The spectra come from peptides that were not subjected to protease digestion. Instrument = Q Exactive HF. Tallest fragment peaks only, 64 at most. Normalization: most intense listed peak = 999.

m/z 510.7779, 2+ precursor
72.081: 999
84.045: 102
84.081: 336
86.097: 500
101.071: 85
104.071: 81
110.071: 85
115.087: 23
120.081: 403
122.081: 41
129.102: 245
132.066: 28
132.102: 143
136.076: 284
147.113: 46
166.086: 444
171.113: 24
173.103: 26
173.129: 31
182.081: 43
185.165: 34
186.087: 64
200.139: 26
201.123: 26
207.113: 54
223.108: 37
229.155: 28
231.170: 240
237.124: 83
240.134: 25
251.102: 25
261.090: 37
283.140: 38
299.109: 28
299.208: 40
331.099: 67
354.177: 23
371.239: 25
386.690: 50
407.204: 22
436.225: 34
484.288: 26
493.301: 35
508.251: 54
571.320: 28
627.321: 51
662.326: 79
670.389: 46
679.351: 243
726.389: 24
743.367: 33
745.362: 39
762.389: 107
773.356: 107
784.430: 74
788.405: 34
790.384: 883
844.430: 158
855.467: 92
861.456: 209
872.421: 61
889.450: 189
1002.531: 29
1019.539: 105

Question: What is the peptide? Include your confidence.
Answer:
  KAVGQSVGGAF - 98%

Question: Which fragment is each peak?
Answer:
y1	166.086
y2	237.124
b2	200.139
b3	299.208
b5	484.288
b6	571.320
b7	670.389
b9	784.430
b10	855.467
int(GGA)	186.087
imm V	72.081
imm Q-NH3	84.045
imm K-NH3	84.081
imm Q	101.071
imm F	120.081
Looks chimeric with: YSRTPGQVL, 2+, precursor 510.78. Ions: y1 132.102, y2 231.170, b2 251.102, b3 407.204, b4 508.251, b6 662.326, b7 790.384, b8 889.450